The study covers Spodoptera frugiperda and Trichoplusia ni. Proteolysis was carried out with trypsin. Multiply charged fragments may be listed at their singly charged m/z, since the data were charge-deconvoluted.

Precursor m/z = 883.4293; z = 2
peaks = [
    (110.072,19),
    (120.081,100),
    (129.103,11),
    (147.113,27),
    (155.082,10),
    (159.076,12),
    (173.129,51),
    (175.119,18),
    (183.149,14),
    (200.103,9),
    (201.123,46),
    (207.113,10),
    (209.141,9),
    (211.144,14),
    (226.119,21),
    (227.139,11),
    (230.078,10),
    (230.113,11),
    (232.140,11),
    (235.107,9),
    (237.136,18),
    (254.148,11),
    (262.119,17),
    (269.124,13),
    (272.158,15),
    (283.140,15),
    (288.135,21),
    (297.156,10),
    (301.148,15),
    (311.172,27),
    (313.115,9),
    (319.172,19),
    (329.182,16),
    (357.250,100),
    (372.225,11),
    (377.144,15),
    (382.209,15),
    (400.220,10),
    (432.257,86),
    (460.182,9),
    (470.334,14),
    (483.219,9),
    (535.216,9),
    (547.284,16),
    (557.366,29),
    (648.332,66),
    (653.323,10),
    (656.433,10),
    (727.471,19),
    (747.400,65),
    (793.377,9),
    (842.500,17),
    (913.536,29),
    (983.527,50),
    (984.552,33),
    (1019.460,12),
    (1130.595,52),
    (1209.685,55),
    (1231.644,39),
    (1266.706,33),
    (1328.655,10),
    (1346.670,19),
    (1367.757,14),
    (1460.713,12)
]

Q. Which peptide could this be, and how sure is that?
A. ASFNDTFVHVTDLSGR, 99%

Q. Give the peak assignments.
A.
110.072	imm H
120.081	imm F
159.076	b2
173.129	int VT-CO
175.119	y1
201.123	int VT
207.113	int SF-CO
209.141	int VH-CO
230.078	int ND
232.140	y2
235.107	int SF
237.136	int VH
262.119	int FN
288.135	b3-H2O
319.172	y3
377.144	int FND
432.257	y4
535.216	b5
547.284	y5
648.332	y6
747.400	y7
983.527	y9
1019.460	b9
1130.595	y10
1231.644	y11
1328.655	y12-H2O
1346.670	y12
1460.713	y13

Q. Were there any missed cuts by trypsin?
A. No, none.

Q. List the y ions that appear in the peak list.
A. y1, y2, y3, y4, y5, y6, y7, y9, y10, y11, y12 and y13.

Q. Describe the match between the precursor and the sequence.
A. With a calculated m/z of 883.4288, the error comes to +0.5 ppm.

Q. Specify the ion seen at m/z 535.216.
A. For m/z 535.216, the assignment is b5: the first 5 residues (ASFND), charge 1+.